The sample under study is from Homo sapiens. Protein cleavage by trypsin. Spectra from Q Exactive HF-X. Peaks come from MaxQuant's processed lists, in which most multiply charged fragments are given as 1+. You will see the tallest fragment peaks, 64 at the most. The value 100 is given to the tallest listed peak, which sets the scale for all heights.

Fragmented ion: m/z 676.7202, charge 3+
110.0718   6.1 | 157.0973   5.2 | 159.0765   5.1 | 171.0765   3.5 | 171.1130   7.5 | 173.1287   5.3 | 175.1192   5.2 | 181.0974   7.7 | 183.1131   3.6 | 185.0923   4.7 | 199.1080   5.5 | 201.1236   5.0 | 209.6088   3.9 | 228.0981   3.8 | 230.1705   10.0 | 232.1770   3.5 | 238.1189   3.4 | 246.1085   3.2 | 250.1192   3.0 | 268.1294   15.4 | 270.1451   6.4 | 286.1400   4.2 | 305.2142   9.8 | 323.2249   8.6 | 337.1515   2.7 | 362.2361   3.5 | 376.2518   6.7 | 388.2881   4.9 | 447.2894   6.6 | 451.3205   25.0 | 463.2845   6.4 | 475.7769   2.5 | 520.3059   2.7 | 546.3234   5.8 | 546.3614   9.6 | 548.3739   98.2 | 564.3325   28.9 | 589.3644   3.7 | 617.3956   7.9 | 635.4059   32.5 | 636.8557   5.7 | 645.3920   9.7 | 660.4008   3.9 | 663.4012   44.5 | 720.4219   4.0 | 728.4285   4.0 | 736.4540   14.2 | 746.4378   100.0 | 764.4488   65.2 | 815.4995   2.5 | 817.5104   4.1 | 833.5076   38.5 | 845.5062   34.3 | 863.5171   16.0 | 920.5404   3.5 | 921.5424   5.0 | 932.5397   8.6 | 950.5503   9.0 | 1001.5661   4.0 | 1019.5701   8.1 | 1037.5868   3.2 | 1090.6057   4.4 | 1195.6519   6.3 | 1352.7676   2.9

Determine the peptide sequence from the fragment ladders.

Precursor: m/z 676.7202; charge: 3+; neutral mass: 2027.139 Da.

Stepping through the y ions from the C-terminus, beginning from water plus a proton (19.018):
y1 451.3205: +432.3027 = K(+304.21)
y2 548.3739: +97.0534 = P
y3 635.4059: +87.0320 = S
y4 736.4540: +101.0481 = T
y5 833.5076: +97.0536 = P
y6 920.5404: +87.0328 = S
Intact peptide (MH+) less the final y ion: 1107.61 = residues left unassigned

b series | from N-terminus | start H+ (1.007):
b1 362.2361: +361.2288 = G with the terminal +304.21
b2 463.2845: +101.0484 = T
b3 564.3325: +101.0480 = T
b4 663.4012: +99.0687 = V
b5 764.4488: +101.0476 = T
b6 863.5171: +99.0683 = V
b7 950.5503: +87.0332 = S
b8 1037.5868: +87.0365 = S
b10 1195.6519: +158.0651 = a gap, perhaps A + S, or G + T

Across the two ladders, b 1037.5868 to the complement of y 920.5404: 71.03 = A

Assigned peptide [TMTpro]-GTTVTVSSASPTSPK[TMTpro], theoretical mass 2027.140 Da.

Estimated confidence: almost certain
Assignments:
- 746.4378: b5-H2O
- 548.3739: y2
- 764.4488: b5
- 663.4012: b4
- 833.5076: y5
- 845.5062: b6-H2O
- 635.4059: y3
- 564.3325: b3
- 451.3205: y1
- 863.5171: b6
- 268.1294: int(SPT-H2O)
- 736.4540: y4
- 305.2142: whole tag
- 645.3920: b4-H2O
- 950.5503: b7
- 932.5397: b7-H2O
- 1019.5701: b8-H2O
- 617.3956: y3-H2O
- 181.0974: int(PT-H2O)
- 171.1130: int(PT-CO)
- 463.2845: b2
- 1195.6519: b10
- 546.3234: b3-H2O
- 199.1080: int(PT)
- 173.1287: int(TV-CO)
- 157.0973: int(SP-CO)
- 159.0765: int(SA)
- 201.1236: int(TV)
- 185.0923: int(SP)
- 1090.6057: b9-H2O
- 286.1400: int(SPT)
- 228.0981: int(SSA-H2O)
- 183.1131: int(TV-H2O)
- 362.2361: b1
- 920.5404: y6
- 246.1085: int(SSA)
- 1037.5868: b8
- 815.4995: y5-H2O